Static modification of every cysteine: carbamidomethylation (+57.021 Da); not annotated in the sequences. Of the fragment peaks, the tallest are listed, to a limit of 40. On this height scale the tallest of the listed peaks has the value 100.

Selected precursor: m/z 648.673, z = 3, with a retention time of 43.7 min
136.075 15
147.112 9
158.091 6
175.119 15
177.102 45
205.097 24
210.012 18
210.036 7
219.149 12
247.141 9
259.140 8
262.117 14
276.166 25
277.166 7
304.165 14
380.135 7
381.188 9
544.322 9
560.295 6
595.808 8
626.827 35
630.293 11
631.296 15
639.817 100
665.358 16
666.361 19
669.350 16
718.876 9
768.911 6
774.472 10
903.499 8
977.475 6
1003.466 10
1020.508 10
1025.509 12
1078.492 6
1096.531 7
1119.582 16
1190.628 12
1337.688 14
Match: GFGFVVFASEESAKEVLK 99%
Elemental formula: C91H138N20O27 | Bond coverage: 9 of 17 | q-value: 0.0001 | Precursor neutral mass: 1942.997 Da | Residues whose order the peaks leave open: G1-F2, F4-V5, S9-E10, S12-L17
Fragment ions: 147.11 y_1; 774.47 y_7; 903.50 y_8; 1119.58 y_10; 560.30 y_10^2; 1190.63 y_11; 595.81 y_11^2; 1337.69 y_12; 669.35 y_12^2; 718.88 y_13^2; 205.10 b_2; 262.12 b_3; 177.10 a_2; 304.17 internal-GFV

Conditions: Taxonomy: Toxoplasma gondii GT1. The study characterises Daughter Cell Scaffold proteins (DCS1, DCS2, PP2A-B2/DCS3) needed for cytokinetic abscission in Toxoplasma gondii tachyzoites. HA-tagged auxin-degradable strains and the parental Tir1 strain were used in anti-HA co-immunoprecipitations, with input and bound fractions analysed by mass spectrometry to find interacting partners. Recorded for this sample: material: tachyzoites. The protease here was trypsin. The instrument used was Q Exactive.